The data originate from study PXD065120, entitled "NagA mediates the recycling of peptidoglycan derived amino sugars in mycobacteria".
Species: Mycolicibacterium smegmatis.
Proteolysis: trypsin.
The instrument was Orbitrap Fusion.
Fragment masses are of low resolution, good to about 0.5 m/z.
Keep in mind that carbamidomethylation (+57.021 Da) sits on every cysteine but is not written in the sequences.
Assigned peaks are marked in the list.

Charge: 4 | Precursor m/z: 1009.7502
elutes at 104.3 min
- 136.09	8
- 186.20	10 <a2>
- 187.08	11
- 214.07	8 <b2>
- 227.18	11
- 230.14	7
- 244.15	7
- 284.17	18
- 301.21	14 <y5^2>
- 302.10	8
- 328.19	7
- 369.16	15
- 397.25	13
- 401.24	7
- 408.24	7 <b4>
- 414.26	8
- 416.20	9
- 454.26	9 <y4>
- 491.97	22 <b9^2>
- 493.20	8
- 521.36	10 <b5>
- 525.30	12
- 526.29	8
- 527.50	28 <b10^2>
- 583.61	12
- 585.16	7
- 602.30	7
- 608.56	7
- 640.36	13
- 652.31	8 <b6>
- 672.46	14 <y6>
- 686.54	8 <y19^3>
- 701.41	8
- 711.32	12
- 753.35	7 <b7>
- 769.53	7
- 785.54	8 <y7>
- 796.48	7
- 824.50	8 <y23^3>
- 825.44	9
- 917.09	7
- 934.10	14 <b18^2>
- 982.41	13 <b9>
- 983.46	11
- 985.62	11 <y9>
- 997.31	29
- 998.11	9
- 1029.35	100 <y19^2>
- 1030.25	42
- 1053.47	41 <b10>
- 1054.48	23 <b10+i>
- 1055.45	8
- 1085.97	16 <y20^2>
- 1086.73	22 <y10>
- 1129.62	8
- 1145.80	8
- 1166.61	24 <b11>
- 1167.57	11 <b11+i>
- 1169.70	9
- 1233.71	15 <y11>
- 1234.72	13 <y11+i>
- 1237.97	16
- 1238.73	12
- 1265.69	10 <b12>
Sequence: NVGHLMTNDAIVDADGNEIPEGIQDALFTSLIAM[+15.9949]HGLK
Match confidence: 99%
Modifications: oxidation on M34
Elemental formula: C174H279N47O59S2
Precursor mass error: -0.0 ppm
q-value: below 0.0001
Protein match: Malate synthase G (glcB, I7FMS9)
Protein positions: 343-380
Species: Mycolicibacterium smegmatis
Measured neutral mass: 4034.972 Da
Order not shown by the fragments: N1-V2, G3-H4, N8-D9, D13-D15, G16-E18, P20-L27, S30-L31, H35-K38